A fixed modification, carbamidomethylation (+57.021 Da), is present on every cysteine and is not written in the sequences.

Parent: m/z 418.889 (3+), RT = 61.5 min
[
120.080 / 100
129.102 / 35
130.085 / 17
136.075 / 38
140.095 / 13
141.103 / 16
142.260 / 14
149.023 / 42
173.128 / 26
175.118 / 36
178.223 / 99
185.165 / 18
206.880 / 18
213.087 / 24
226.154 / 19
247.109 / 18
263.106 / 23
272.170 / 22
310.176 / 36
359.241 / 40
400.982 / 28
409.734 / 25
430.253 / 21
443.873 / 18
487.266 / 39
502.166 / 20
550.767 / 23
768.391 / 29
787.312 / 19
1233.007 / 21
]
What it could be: no reliable match
Observed mass: 1253.645 Da

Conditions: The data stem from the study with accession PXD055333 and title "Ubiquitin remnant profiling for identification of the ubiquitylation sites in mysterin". Species: Homo sapiens. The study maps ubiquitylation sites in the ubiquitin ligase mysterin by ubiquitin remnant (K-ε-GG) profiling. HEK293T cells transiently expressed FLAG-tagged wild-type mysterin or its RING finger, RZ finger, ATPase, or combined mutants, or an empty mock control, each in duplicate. Conditions of this sample: strain: HEK293T; material: cells; genotype: mysterin RING finger and RZ finger mutant (H4014N/H4509A) overexpression; extract: K-ε-GG ubiquitin remnant peptide enrichment. Digestion of the proteins employed trypsin. Instrument and fragmentation method: Orbitrap Fusion Lumos, HCD.